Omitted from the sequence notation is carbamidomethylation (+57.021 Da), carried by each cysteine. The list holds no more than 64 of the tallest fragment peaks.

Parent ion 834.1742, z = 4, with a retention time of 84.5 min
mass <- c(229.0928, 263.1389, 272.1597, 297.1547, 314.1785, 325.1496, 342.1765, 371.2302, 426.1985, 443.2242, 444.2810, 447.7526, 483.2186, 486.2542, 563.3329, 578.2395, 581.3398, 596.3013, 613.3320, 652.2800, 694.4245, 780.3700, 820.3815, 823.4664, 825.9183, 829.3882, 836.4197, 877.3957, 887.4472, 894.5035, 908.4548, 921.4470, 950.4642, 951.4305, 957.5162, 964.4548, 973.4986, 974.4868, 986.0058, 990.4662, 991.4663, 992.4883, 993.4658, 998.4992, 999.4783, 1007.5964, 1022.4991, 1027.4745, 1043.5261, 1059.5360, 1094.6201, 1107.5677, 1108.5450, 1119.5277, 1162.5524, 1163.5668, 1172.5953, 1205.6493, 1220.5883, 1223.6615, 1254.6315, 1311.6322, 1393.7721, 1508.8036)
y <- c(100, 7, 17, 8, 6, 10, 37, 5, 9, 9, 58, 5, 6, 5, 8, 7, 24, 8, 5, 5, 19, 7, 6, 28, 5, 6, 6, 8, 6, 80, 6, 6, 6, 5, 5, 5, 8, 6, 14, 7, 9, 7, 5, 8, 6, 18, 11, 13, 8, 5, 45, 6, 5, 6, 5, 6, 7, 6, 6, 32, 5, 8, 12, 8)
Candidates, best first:
#1 NNITGLVDYMKNPTTYDGLESIAEIHPSIK (confidence 99%)
Modified residues: none
Chemical formula: C147H233N37O49S
Precursor mass error: +2.3 ppm
Matched intensity: 72%
Protein: Photosystem II extrinsic protein V (psbV, D1J771)
Observed mass: 3332.668 Da
Order not fixed by the main ion series: G5-L6, D8-Y9, M10-N12, P13-Y16, G18-L19, P27-K30
Peaks accounted for:
m/z 229.0928: b2
m/z 272.1597: internal ITG
m/z 314.1785: a3
m/z 325.1496: b3-NH3
m/z 342.1765: b3
m/z 371.2302: internal TGLV
m/z 426.1985: b4-NH3
m/z 443.2242: b4
m/z 444.2810: y4
m/z 447.7526: y8 2+
m/z 483.2186: b5-NH3
m/z 563.3329: y5-H2O
m/z 581.3398: y5
m/z 596.3013: b6-NH3
m/z 613.3320: b6
m/z 694.4245: y6
m/z 823.4664: y7
m/z 894.5035: y8
m/z 986.0058: y18 2+
m/z 990.4662: b18-H2O 2+
m/z 1007.5964: y9
m/z 1094.6201: y10
m/z 1172.5953: y21 2+
m/z 1205.6493: y11-H2O
m/z 1220.5883: b22 2+
m/z 1223.6615: y11
m/z 1311.6322: y23 2+
m/z 1393.7721: y13
m/z 1508.8036: y14

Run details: The material is from Ectocarpus siliculosus. Sample conditions: strain: Ec32; material: histones from isolated nuclei; extract: acid-extracted histones, SDS-PAGE gel band, protease digest. Digestion was done with trypsin. The mass spectrometer used was Q Exactive HF-X, with HCD as the fragmentation method.